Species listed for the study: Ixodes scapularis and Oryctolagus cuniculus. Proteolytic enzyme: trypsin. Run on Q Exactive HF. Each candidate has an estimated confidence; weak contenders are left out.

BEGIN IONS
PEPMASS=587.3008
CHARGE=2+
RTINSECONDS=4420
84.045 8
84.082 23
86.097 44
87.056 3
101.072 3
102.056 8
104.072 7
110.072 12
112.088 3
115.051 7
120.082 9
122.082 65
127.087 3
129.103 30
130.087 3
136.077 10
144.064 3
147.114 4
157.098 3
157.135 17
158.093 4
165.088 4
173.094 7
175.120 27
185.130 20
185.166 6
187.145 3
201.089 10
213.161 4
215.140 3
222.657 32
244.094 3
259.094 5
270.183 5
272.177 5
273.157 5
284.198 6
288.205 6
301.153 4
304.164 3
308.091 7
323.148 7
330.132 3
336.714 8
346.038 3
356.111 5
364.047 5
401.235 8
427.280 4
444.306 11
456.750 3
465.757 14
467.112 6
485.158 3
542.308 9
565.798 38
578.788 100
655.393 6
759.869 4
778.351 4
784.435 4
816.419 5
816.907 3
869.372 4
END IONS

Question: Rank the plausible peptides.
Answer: [+43.0058]-AEEELDRIR (90%)

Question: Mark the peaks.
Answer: 175.120: y1, 288.205: y2, 444.306: y3, 336.714: y5 2+, 401.235: y6 2+, 465.757: y7 2+, 115.051: b1, 244.094: b2, 158.093: y1-NH3, 427.280: y3-NH3, 542.308: y4-NH3, 655.393: y5-NH3, 784.435: y6-NH3, 456.750: y7-H2O 2+, 869.372: b7-NH3, 87.056: a1, 578.788: precursor-NH3 2+, 84.045: E-H2O immonium, 86.097: L/I immonium, 102.056: E immonium, 112.088: R-NH3 immonium

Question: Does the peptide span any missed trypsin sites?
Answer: 1 skipped, after R7.

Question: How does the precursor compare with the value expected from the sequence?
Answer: m/z calculated: 587.2966. Resulting error: +7.2 ppm.

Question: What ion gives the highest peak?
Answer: Assignment for m/z 578.788: precursor-NH3 2+, i.e. the whole peptide after loss of ammonia.